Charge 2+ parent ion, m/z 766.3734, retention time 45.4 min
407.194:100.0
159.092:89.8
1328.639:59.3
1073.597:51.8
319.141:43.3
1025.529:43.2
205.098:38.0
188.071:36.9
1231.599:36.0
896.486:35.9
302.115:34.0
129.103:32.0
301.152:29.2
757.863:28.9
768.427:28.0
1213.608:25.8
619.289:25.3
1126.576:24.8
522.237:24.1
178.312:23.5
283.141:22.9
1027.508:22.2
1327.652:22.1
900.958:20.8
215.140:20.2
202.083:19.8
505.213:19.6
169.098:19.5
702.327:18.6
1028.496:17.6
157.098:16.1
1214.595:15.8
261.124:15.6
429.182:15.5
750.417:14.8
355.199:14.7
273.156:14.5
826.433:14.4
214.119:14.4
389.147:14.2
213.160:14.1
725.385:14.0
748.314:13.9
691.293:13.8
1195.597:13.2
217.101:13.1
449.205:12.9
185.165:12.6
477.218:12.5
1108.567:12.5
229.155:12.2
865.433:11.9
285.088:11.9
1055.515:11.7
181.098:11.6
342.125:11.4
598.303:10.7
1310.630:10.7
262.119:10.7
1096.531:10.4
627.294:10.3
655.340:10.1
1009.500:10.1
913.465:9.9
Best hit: VGGSPEKLQETSNW (99%)
Mods: none; Chemical formula: C66H102N18O24; Calculated monoisotopic mass: 1530.7314 Da; Precursor mass error: +0.5 ppm; Bond coverage: 10 of 13
Matched peaks: {"205.10": "y1+", "319.14": "y2+", "1231.60": "y10+", "157.10": "b2+", "214.12": "b3+", "301.15": "b4+", "655.34": "b7+", "768.43": "b8+", "896.49": "b9+", "1025.53": "b10+", "1126.58": "b11+", "1213.61": "b12+", "1327.65": "b13+", "302.12": "y2-NH3+", "389.15": "y3-NH3+", "283.14": "b4-H2O+", "750.42": "b8-H2O+", "1108.57": "b11-H2O+", "1195.60": "b12-H2O+", "598.30": "b12-H2O++", "1310.63": "b13-NH3+", "129.10": "a2+", "273.16": "a4+", "757.86": "precursor-NH3++", "202.08": "internal SN", "355.20": "internal PEK", "725.39": "internal PEKLQE", "159.09": "W immonium"}

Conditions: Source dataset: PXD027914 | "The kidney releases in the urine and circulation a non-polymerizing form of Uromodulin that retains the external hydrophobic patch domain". Sampled organism(s): Homo sapiens. Experimental condition: method: Orbitrap Fusion Lumos, chymotrypsin digest, EThcD. The proteins were cleaved with chymotrypsin. Fragmented using HCD.